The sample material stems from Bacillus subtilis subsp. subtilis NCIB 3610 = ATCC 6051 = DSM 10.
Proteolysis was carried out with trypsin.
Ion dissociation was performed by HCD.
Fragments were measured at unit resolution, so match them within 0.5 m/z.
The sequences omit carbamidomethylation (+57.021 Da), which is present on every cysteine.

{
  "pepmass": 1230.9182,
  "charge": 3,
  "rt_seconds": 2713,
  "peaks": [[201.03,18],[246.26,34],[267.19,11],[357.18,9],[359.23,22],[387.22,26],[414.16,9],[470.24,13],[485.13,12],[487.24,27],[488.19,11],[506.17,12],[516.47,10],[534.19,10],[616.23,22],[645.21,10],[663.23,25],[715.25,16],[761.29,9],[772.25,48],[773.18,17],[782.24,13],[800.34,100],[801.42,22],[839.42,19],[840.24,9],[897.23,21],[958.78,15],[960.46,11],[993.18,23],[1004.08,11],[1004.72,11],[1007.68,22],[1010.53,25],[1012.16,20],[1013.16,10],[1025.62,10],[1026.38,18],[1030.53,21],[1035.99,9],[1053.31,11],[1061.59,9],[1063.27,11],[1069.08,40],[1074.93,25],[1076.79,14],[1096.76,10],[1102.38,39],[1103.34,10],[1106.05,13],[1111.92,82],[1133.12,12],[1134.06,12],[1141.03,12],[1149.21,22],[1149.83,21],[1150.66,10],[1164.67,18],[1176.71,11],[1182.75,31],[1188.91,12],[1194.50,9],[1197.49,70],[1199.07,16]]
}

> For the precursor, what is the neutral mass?
3689.733 Da. Working: subtract the proton mass 1.00728 from the m/z, then multiply by 3.

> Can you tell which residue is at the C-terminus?
The residue is lysine (K).

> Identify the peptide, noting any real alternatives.
1. SLADFEHPDSIYWAHEDHNKPEEEVVEQIVK (99%)

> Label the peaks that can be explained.
mz,ion
246.26,y(2)
359.23,y(3)
487.24,y(4)
616.23,y(5)
715.25,y(6)
839.42,y(14)(2+)
1053.31,y(26)(3+)
1102.38,y(27)(3+)
201.03,b(2)
387.22,b(4)
534.19,b(5)
663.23,b(6)
800.34,b(7)
1007.68,b(17)(2+)
1133.12,b(19)(2+)
1197.49,b(20)(2+)
1069.08,b(27)(3+)
1111.92,b(28)(3+)
470.24,y(4)-NH3
645.21,b(6)-H2O
782.24,b(7)-H2O
1194.50,b(11)-H2O
897.23,b(8) or y(15)(2+)
488.19,y(4) M+1
801.42,b(7) M+1

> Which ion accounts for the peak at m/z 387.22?
Ion b(4) is the peak at m/z 387.22: the first 4 residues (SLAD), charge 1+.